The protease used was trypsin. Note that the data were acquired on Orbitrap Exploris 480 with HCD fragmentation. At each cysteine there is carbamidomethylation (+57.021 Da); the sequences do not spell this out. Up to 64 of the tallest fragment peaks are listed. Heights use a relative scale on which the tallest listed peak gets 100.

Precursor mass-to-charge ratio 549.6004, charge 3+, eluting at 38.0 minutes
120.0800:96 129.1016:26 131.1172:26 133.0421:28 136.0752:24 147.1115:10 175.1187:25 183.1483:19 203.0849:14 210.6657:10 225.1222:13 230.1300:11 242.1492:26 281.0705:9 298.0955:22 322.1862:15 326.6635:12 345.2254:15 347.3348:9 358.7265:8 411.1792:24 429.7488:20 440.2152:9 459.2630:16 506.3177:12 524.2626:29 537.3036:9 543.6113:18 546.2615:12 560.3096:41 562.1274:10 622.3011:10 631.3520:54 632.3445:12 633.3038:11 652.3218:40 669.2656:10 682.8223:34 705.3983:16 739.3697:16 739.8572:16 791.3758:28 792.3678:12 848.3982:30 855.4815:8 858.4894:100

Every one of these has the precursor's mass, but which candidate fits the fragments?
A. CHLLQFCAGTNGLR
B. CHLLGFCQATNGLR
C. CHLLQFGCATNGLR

C, namely CHLLQFGCATNGLR. In terms of matched b and y ions, the counts are 10 for A, 8 for B and 12 for C.

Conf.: confident, 99%
Fragment annotation: 120.0800 (Imm-F), 133.0421 (a1), 175.1187 (y1), 242.1492 (int LQ), 298.0955 (b2), 326.6635 (b5²⁺), 345.2254 (y3), 411.1792 (b3), 459.2630 (y4), 524.2626 (b4), 560.3096 (y5), 631.3520 (y6), 652.3218 (b5), 791.3758 (y7), 848.3982 (y8)